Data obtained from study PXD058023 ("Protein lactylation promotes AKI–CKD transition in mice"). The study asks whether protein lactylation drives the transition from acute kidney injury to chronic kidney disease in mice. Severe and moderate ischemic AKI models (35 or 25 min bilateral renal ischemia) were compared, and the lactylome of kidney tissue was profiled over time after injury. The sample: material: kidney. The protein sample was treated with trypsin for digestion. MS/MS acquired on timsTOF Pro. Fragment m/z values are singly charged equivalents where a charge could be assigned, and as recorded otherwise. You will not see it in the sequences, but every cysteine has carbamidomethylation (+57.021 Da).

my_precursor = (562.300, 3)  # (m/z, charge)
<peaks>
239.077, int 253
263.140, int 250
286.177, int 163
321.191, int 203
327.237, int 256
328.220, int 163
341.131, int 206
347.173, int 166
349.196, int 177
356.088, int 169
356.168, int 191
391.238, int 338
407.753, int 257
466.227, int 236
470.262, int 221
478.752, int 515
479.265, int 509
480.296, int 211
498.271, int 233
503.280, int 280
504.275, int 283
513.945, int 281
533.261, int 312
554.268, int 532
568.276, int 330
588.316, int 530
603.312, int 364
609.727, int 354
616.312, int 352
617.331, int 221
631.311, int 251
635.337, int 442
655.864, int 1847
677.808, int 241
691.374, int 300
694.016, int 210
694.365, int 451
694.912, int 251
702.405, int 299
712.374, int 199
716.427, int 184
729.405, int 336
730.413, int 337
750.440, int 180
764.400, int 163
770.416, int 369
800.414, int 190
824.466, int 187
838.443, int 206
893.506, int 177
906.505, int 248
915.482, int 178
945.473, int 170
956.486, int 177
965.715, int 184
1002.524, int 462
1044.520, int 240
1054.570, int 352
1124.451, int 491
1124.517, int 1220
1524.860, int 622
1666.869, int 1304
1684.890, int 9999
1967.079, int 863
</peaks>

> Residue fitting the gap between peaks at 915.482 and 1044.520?
The residue matching the gap of 129.038 is glutamate (E), residue mass 129.043.

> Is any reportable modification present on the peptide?
Yes. Reportable: hydroxyisobutyrylation on K2.

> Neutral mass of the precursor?
Result 1683.878 Da; calc: (m/z − 1.00728) × 3.

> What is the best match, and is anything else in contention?
CK[hydroxyisobutyryl]AAVLWELHKPF (prob. 0.90)

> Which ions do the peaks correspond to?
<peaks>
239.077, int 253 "unknown"
263.140, int 250 "y2"
286.177, int 163 "unknown"
321.191, int 203 "y5(2+)"
327.237, int 256 "unknown"
328.220, int 163 "unknown"
341.131, int 206 "unknown"
347.173, int 166 "a2"
349.196, int 177 "unknown"
356.088, int 169 "unknown"
356.168, int 191 "unknown"
391.238, int 338 "y3"
407.753, int 257 "unknown"
466.227, int 236 "unknown"
470.262, int 221 "unknown"
478.752, int 515 "y7(2+)"
479.265, int 509 "unknown"
480.296, int 211 "unknown"
498.271, int 233 "unknown"
503.280, int 280 "unknown"
504.275, int 283 "unknown"
513.945, int 281 "unknown"
533.261, int 312 "unknown"
554.268, int 532 "unknown"
568.276, int 330 "unknown"
588.316, int 530 "a5"
603.312, int 364 "unknown"
609.727, int 354 "unknown"
616.312, int 352 "b5"
617.331, int 221 "unknown"
631.311, int 251 "unknown"
635.337, int 442 "unknown"
655.864, int 1847 "y11(2+)"
677.808, int 241 "unknown"
691.374, int 300 "unknown"
694.016, int 210 "unknown"
694.365, int 451 "unknown"
694.912, int 251 "unknown"
702.405, int 299 "unknown"
712.374, int 199 "b6-NH3"
716.427, int 184 "unknown"
729.405, int 336 "b6"
730.413, int 337 "unknown"
750.440, int 180 "unknown"
764.400, int 163 "unknown"
770.416, int 369 "y6"
800.414, int 190 "unknown"
824.466, int 187 "unknown"
838.443, int 206 "unknown"
893.506, int 177 "unknown"
906.505, int 248 "unknown"
915.482, int 178 "b7"
945.473, int 170 "unknown"
956.486, int 177 "y7"
965.715, int 184 "unknown"
1002.524, int 462 "unknown"
1044.520, int 240 "b8"
1054.570, int 352 "unknown"
1124.451, int 491 "unknown"
1124.517, int 1220 "unknown"
1524.860, int 622 "y12"
1666.869, int 1304 "unknown"
1684.890, int 9999 "precursor"
1967.079, int 863 "unknown"
</peaks>

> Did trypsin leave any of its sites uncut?
No site was missed.

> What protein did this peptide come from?
Alcohol dehydrogenase 1 (Adh1, P00329), residues 10 to 22.

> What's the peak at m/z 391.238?
m/z 391.238 is labelled y3, which refers to the last 3 residues (KPF), charge 1+.

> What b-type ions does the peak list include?
b5, b6, b7 and b8.